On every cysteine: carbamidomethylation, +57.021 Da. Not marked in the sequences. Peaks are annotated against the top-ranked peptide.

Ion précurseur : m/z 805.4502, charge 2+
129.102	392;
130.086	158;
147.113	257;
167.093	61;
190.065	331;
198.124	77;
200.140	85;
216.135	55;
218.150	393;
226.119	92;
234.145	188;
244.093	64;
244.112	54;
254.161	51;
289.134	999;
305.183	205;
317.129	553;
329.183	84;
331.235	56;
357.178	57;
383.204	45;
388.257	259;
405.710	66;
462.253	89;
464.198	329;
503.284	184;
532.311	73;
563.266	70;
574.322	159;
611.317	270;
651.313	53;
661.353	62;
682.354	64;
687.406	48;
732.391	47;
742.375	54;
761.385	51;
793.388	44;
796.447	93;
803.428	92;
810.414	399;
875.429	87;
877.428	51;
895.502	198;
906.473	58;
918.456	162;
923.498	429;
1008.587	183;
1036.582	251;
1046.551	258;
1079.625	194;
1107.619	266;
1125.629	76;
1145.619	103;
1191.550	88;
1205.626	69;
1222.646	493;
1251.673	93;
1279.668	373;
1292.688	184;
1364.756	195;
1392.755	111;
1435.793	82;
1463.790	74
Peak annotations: 147.113 is y1 +K | 218.150 is y2 +A | 331.235 is y3 +I | 388.257 is y4 +G | 503.284 is y5 +N[+0.9840] | 574.322 is y6 +A | 687.406 is y7 +I | 254.161 is b2 +RP | 383.204 is b3 +E | 611.317 is b5 +LD | 682.354 is b6 +A | 810.414 is b7 +Q | 405.710 is b7++ | 923.498 is b8 +I | 462.253 is b8++ | 1036.582 is b9 +I | 1107.619 is b10 +A | 1222.646 is b11 +N[+0.9840] | 1279.668 is b12 +G | 1392.755 is b13 +I | 1463.790 is b14 +A | 129.102 is y1-H2O | 130.086 is y1-NH3 | 200.140 is y2-H2O | 1435.793 is y14-H2O | 793.388 is b7-NH3 | 906.473 is b8-NH3 | 1205.626 is b11-NH3 | 895.502 is a8 | 1008.587 is a9 | 1079.625 is a10 | 1251.673 is a12 | 1364.756 is a13 | 796.447 is precursor-H2O++ | 244.093 is internal AN[+0.9840]G | 357.178 is internal IAN[+0.9840]G
Best hit: RPELDAQIIAN[+0.9840]GIAK
Probability: 99%
Close rivals: -
Mods: deamidation on N11
Mass error: +1.4 ppm
Share of listed intensity explained: 58%
Backbone bonds with an ion: 12 of 14
Neutral mass: 1608.886 Da
Order taken from the database: R1-P2, L4-D5

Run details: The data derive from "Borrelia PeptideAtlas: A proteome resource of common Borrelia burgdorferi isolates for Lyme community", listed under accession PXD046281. The sample was obtained from Borreliella burgdorferi. Sample conditions: run type: fraction series; strain: B31-5A4; extract: total proteome, high pH reversed-phase fractionation; fraction: fraction 14.